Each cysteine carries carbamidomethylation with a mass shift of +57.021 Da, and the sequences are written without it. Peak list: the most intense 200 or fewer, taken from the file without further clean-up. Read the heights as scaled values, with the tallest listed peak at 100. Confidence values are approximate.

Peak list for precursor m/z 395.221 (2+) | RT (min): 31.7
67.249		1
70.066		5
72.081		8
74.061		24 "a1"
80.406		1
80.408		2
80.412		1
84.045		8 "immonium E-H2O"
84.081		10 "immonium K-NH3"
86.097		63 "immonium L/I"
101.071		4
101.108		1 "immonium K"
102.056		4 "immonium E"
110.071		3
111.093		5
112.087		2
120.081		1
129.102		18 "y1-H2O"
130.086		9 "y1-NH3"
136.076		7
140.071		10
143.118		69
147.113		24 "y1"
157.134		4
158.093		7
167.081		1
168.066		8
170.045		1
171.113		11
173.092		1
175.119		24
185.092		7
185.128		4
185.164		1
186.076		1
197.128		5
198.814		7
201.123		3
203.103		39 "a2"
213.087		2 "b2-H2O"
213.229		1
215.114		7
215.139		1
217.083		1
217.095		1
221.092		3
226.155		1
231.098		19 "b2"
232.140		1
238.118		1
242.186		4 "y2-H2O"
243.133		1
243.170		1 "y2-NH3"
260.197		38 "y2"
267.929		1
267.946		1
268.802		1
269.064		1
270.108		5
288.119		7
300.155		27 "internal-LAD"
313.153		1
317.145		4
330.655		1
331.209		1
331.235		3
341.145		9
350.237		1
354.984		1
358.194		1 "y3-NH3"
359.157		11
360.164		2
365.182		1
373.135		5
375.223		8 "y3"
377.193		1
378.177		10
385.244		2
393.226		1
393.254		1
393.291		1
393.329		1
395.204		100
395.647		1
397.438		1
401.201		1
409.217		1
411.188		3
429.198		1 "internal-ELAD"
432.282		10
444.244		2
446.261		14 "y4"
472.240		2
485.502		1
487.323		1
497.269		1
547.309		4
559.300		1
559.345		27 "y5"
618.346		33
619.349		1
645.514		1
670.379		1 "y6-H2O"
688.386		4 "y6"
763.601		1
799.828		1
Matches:
1. TELADLK (0.99)
Explained intensity: 43% | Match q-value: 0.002

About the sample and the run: Experimental condition: organism: Treponema phagedenis; material: cell pellet. Protein cleavage by trypsin. Which instrument? Q Exactive.